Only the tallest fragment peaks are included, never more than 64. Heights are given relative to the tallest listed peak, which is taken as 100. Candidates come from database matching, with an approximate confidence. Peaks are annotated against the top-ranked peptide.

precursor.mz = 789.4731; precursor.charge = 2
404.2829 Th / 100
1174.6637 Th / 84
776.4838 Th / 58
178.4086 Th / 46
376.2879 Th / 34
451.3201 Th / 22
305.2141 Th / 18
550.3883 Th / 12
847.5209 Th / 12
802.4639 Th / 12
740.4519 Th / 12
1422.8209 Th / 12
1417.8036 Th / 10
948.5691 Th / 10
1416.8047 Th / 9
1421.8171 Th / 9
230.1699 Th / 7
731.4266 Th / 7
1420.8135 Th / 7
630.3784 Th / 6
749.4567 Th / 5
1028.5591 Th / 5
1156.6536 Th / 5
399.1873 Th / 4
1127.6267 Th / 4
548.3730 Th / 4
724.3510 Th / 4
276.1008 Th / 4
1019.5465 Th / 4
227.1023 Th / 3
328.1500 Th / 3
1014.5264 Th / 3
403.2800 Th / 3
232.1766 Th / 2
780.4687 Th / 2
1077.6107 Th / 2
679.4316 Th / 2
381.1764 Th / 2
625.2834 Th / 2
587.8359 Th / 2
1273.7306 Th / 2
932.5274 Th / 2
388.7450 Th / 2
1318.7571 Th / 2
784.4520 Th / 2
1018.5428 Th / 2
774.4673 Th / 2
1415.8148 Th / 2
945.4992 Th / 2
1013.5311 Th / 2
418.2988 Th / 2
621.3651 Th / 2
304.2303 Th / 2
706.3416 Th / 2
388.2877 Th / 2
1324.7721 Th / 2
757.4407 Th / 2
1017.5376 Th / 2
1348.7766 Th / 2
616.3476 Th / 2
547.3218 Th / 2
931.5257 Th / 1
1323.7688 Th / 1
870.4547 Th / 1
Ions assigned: 404.2829 b1; 1174.6637 y8; 776.4838 y4; 376.2879 a1; 451.3201 y1; 305.2141 whole tag; 550.3883 y2; 847.5209 y5; 802.4639 b5; 948.5691 y6; 731.4266 b4; 630.3784 b3; 1028.5591 b7; 1156.6536 y8-H2O; 399.1873 PETA internal; 1127.6267 b8; 227.1023 PE internal; 328.1500 PET internal; 780.4687 prec-H2O++; 1077.6107 y7; 679.4316 y3; 625.2834 PETAPE internal; 587.8359 y8++; 388.7450 y4++; 784.4520 b5-H2O; 774.4673 a5
What it could be: {"[+304.2071]-VPETAPEVK[+304.2071]": 0.99}
Chemical formula: C59[13C]14H122N12[15N]4O21 | Calculated mass: 1576.9322 Da | Precursor error: -0.3 ppm | Explained intensity: 70% | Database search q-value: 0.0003 | Organism: Homo sapiens | Neutral mass: 1576.932 Da | Residues whose order the peaks leave open: none

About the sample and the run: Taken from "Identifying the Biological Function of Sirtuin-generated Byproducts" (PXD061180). The sample analysed here came from Homo sapiens. Recorded for this sample: strain: HCT116; material: cell lysate; extract: soluble fraction after 48-58 °C heat gradient; multiplexed treatments: water control, O-acetyl-ADP-ribose, ADP-ribose, nicotinamide, NAD, AMP (1 mM each). The proteins underwent trypsin digestion. Mass spectrometer: Orbitrap Fusion Lumos. Fragmentation method: HCD.